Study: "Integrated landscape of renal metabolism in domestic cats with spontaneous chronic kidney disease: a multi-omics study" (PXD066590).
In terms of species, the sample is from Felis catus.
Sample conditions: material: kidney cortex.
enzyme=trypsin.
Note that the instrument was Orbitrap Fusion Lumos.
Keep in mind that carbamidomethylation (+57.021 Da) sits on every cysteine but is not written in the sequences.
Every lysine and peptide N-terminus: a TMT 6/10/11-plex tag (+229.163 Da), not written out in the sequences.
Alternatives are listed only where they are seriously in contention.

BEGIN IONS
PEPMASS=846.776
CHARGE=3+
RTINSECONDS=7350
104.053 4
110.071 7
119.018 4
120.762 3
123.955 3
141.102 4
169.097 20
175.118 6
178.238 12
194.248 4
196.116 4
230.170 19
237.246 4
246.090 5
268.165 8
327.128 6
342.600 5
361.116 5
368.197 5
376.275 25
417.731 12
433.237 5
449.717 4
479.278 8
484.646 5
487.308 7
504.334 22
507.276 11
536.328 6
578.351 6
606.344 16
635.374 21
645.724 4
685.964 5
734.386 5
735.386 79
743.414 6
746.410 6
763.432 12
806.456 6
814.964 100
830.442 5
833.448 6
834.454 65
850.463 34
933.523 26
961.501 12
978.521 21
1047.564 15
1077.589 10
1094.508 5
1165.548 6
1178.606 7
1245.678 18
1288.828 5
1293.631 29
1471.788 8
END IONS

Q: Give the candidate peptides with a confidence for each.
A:
1) GGYVEVVNMDPAVQSQMQK (99%)

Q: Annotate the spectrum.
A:
376.275 y(1)
504.334 y(2)
635.374 y(3)
763.432 y(4)
850.463 y(5)
978.521 y(6)
1077.589 y(7)
1245.678 y(9)
507.276 b(3)
606.344 b(4)
735.386 b(5)
834.454 b(6)
933.523 b(7)
1047.564 b(8)
1178.606 b(9)
1293.631 b(10)
487.308 y(2)-17
746.410 y(4)-17
961.501 y(6)-17
479.278 a(3)
578.351 a(4)
806.456 a(6)
141.102 internal-PA-28
169.097 internal-PA
246.090 internal-NM
268.165 internal-PAV
361.116 internal-NMD
104.053 Imm-M
230.170 tag ion